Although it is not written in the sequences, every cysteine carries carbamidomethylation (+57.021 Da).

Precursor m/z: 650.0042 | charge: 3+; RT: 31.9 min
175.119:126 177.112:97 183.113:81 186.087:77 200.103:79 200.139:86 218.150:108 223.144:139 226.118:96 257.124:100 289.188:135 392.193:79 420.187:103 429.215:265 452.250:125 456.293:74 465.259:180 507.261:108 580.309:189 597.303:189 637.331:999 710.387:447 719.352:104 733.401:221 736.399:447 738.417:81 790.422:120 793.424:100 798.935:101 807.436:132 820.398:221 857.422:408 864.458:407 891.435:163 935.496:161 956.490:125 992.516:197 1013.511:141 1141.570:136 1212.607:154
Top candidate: KAFSYLM[Oxidation]VGAGAVGGAYAAK
Certainty: high
Could also be: none
PTMs: oxidation on M7 | Calculated mass: 1946.9924 Da | Mass error: -0.8 ppm | Measured neutral mass: 1946.991 Da | Order taken from the database: K1-A2, F3-Y5, G15-A16, A19-K20
Annotated peaks:
637.331	y(7)
710.387	b(6)
736.399	y(8)
857.422	b(7)
864.458	y(10)
429.215	b(7)++
992.516	y(12)
597.303	b(5)
580.309	y(6)
935.496	y(11)
1212.607	b(12)
1013.511	b(9)
1141.570	b(11)
289.188	y(3)
807.436	y(9)
452.250	y(4)
956.490	b(8)
507.261	b(9)++
218.150	y(2)
257.124	int(GAGA)
793.424	b(7)-CH4SO
200.139	b(2)
183.113	b(2)-NH3
200.103	int(AGA)
186.087	int(GAG)

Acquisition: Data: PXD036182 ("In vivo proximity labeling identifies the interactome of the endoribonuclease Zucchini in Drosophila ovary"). Organism(s): Drosophila melanogaster. The proteins had been digested by trypsin. Fragment spectra were generated by HCD and measured on Orbitrap Eclipse.